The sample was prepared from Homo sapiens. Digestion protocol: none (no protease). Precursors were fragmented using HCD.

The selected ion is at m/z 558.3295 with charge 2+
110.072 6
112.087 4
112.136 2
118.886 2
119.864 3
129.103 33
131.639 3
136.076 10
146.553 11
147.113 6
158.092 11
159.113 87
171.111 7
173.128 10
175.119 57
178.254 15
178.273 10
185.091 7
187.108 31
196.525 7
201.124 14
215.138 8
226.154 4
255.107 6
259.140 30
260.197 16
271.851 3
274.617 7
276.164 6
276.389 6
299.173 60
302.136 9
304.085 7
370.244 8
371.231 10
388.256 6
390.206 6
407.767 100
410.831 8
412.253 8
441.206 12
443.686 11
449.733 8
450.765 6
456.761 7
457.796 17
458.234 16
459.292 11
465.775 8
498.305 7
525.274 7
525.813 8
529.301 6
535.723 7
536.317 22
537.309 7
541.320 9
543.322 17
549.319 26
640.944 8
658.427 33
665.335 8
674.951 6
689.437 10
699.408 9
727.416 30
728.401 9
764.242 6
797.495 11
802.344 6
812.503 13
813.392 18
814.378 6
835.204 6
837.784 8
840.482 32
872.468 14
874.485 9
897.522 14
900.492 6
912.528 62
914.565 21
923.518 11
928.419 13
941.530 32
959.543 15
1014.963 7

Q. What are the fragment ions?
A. y1 175.119, y2 276.164, y6 658.427, y7^2 407.767, b2 187.108, b3 302.136, b4 458.234, b7 727.416, b8 840.482, b9 941.530, y1-NH3 158.092, y2-NH3 259.140, y7-NH3 797.495, y8-NH3 912.528, y8-NH3^2 456.761, b4-NH3 441.206, b9-H2O 923.518, a2 159.113, a8 812.503, parent-H2O^2 549.319, int GL 171.111, int IT 215.138, R-NH3 immonium 112.087

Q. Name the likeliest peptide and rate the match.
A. SVDRVGLITR - 0.99

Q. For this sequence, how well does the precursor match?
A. That is an error of -1.3 ppm, since the calculated m/z is 558.3302.